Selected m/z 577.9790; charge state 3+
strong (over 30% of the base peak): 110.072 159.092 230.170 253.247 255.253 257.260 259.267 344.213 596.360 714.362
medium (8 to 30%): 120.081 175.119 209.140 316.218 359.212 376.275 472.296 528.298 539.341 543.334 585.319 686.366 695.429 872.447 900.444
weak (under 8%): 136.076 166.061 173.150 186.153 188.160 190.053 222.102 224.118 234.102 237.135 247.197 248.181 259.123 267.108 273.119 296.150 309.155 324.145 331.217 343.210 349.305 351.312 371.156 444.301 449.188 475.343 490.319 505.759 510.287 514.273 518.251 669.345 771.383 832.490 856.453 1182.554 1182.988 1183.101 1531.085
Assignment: [+229.1629]-NPSGEWHVGYK[+229.1629]
Confidence in the match: very strong
Alternatives: none
Modified residues: a TMT 6/10/11-plex tag on the N-terminus and a TMT 6/10/11-plex tag on K11
Mass error: +0.3 ppm
Bond coverage: 9 of 10
Explained peaks:
y1 376.275
y2 539.341
y3 596.360
y4 695.429
y5 832.490
b1 344.213
b3 528.298
b4 585.319
b5 714.362
b6 900.444
b3-H2O 510.287
a1 316.218
a5 686.366
a6 872.447
int HV-CO 209.140
int HV 237.135
int WH-CO 296.150
int WH 324.145
int PSGE 371.156
imm(H) 110.072
imm(Y) 136.076
imm(W) 159.092
tag ion 230.170

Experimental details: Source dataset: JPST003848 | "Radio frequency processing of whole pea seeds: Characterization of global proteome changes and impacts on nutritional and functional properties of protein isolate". Organism: Lathyrus oleraceus subsp. oleraceus. The proteins were cleaved with trypsin. Note that the instrument was Q Exactive.